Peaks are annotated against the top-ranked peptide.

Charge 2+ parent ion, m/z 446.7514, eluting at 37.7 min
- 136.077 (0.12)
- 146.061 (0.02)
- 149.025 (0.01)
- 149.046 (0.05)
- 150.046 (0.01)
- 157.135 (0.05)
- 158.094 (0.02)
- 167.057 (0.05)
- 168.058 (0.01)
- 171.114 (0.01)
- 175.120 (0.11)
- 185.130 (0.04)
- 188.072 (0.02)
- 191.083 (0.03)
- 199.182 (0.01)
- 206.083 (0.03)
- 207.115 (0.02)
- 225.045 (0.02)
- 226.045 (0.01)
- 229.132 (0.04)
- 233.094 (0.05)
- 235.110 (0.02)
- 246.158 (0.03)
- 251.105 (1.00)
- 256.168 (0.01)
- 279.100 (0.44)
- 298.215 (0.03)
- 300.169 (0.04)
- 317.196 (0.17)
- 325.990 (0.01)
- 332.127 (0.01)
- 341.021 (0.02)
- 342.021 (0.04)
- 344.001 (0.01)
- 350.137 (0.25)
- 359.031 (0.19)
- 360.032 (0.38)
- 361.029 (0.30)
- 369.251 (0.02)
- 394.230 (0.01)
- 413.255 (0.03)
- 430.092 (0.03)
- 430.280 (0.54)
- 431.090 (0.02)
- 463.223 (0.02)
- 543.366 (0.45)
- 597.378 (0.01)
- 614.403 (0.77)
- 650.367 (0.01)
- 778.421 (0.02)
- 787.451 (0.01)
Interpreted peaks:
| m/z | ion |
|---|---|
| 175.120 | y1 +R |
| 246.158 | y2 +A |
| 317.196 | y3 +A |
| 430.280 | y4 +L |
| 543.366 | y5 +I |
| 614.403 | y6 +A |
| 279.100 | b2 +DY |
| 350.137 | b3 +A |
| 463.223 | b4 +I |
| 158.094 | y1-17 |
| 229.132 | y2-17 |
| 300.169 | y3-17 |
| 413.255 | y4-17 |
| 597.378 | y6-17 |
| 332.127 | b3-18 |
| 251.105 | a2 |
| 157.135 | internal-AI-28 |
| 185.130 | internal-AI |
| 207.115 | internal-YA-28 |
| 235.110 | internal-YA |
| 256.168 | internal-LAA |
| 298.215 | internal-AIL |
| 369.251 | internal-AILA |
| 136.077 | imm. Y |
Interpretation: DYAILAAR
Confidence: 99%
PTMs: none
Molecular formula: C40H65N11O12
Theoretical neutral mass: 891.4814 Da
Error: +7.6 ppm
Explained intensity: 75%
Cleavages seen: 6 of 7
From protein: Ribonucleoside-diphosphate reductase large subunit (RRM1, P23921)
Taxon: Homo sapiens
Residues the ladder does not order: D1-Y2

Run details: Taxonomy: Homo sapiens. Fragmented by HCD.